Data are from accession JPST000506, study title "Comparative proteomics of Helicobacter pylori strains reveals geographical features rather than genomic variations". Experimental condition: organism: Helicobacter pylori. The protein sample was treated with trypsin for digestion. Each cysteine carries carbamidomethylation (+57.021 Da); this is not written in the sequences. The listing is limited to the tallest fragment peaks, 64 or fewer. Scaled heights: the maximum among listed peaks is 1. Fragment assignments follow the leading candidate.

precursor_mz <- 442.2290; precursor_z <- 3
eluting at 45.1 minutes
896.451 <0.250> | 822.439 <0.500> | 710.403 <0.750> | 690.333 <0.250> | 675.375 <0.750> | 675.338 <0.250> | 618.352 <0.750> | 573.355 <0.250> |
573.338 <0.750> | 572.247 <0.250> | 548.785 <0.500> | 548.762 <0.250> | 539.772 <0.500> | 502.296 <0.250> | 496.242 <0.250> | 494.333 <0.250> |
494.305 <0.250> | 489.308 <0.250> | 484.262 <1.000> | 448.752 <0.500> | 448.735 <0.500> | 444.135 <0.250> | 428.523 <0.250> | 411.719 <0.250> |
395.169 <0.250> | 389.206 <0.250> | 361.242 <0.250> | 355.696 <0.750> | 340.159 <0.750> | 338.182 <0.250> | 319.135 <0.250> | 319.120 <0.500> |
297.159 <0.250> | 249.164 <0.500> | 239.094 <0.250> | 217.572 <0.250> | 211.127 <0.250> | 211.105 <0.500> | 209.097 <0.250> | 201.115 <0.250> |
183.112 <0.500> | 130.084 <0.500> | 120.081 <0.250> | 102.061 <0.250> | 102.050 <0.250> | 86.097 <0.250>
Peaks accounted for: 502.296 y4 | 573.338 y5 | 710.403 y6 | 355.696 y6^2 | 448.735 y7^2 | 484.262 y8^2 | 548.785 y9^2 | 539.772 y9-H2O^2 | 211.105 b2-H2O | 86.097 Imm-L/I
Sequence: EVEAWHALVDR
ID confidence: 0.99
Modified residues: none | Molecular formula: C59H89N17O18 | Intensity explained: 32% | Source protein: Small ribosomal subunit protein bS6 (rpsF, P56013) | Organism: Helicobacter pylori | Order taken from the database: E1-V2, L8-R11